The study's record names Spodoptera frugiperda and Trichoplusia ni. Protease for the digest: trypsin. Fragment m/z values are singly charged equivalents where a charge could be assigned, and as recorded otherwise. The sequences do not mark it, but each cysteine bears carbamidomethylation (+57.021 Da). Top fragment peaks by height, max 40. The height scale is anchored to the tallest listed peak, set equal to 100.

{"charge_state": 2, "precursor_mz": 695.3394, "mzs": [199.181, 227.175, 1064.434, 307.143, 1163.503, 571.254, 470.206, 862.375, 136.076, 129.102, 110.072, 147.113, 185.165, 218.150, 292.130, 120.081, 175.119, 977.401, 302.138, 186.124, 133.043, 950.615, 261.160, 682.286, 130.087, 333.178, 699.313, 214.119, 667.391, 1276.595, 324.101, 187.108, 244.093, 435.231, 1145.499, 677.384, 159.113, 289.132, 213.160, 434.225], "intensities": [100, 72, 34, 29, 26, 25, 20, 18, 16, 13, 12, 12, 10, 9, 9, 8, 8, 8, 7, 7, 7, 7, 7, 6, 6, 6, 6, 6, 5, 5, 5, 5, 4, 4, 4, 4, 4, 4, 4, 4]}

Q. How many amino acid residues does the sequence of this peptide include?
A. It has 11 residues.

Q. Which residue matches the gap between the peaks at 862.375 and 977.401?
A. The match is aspartate (D): gap 115.026, residue mass 115.027.

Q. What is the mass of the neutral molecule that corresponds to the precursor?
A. 1388.664 Da, the result of (m/z minus 1.00728) times 2.

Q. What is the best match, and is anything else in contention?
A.
1) ILVSDYQTYCK 99%

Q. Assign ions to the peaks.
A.
* 199.181 = a2+
* 227.175 = b2+
* 1064.434 = y8+
* 307.143 = y2+
* 1163.503 = y9+
* 571.254 = y4+
* 470.206 = y3+
* 862.375 = y6+
* 136.076 = immonium Y
* 129.102 = y1-H2O+
* 147.113 = y1+
* 185.165 = internal LV-CO
* 292.130 = internal YQ
* 977.401 = y7+
* 133.043 = immonium C(cam)
* 682.286 = y5-NH3+
* 130.087 = y1-NH3+
* 699.313 = y5+
* 1276.595 = y10+
* 324.101 = internal YC
* 187.108 = internal VS
* 1145.499 = y9-H2O+
* 159.113 = internal VS-CO
* 289.132 = y2-H2O+
* 213.160 = internal LV

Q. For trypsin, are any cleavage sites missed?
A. No site was missed.